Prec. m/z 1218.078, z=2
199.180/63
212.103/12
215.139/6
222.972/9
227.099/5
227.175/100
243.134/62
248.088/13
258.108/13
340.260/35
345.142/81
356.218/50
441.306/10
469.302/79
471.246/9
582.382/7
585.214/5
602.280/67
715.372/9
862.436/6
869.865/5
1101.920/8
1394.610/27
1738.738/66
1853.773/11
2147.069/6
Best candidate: IILEIDPENEDEYFIKEPND, 0.99
Calculated mass: 2434.1428 Da
Explained intensity: 91%
Cleavages seen: 10 of 19
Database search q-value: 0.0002
Protein: Uncharacterized protein (NVIE_022660, A0A060HM34)
Taxon: Nitrososphaera viennensis
Observed mass: 2434.141 Da
Interpreted peaks: y2+ = 248.088, y3+ = 345.142, y5+ = 602.280, y6+ = 715.372, y7+ = 862.436, y14+ = 1738.738, y14++ = 869.865, y15+ = 1853.773, b2+ = 227.175, b3+ = 340.260, b4+ = 469.302, b5+ = 582.382, a2+ = 199.180, a4+ = 441.306, PN internal = 212.103, LE-CO internal = 215.139, LE internal = 243.134, ILE internal = 356.218, LEID internal = 471.246, PENED internal = 585.214

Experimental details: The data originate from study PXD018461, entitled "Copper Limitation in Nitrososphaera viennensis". The biological source of the sample is Nitrososphaera viennensis EN76. Recorded for this sample: strain: EN76; material: cells; treatment: copper limitation (TETA chelator); time: 13 days; extract: TRIzol protein extract. Proteins were cut into peptides with trypsin. The instrument used was Q Exactive Plus. Fragments with a clear isotope pattern were recalculated as singly charged ions.